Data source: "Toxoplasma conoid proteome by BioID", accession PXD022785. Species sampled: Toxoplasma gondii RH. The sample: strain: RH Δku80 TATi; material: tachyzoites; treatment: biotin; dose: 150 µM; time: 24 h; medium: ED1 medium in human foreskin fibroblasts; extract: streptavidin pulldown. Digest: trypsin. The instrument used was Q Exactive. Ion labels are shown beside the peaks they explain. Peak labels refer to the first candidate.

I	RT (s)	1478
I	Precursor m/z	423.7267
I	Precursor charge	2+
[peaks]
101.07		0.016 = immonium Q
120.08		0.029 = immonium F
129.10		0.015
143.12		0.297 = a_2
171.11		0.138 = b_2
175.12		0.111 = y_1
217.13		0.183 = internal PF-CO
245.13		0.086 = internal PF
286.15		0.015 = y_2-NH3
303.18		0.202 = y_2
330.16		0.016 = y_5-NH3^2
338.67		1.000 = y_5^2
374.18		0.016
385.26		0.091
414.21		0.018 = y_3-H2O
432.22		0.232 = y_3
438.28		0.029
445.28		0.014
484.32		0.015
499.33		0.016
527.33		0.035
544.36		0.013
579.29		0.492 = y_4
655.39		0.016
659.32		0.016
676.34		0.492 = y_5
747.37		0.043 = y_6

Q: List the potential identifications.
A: VAPFEQR
P(correct): 99%

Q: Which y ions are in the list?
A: y1, y2, y3, y4, y5 and y6.

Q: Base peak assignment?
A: Assignment for m/z 338.67: y_5^2, i.e. the last 5 residues (PFEQR), charge 2+.

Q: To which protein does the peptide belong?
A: Acetyl-CoA carboxylase ACC1 (TGVEG_221320, B9QH60), residues 1245 to 1251 (not unique: other genes encoding it, 1).

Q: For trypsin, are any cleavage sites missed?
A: No site was missed.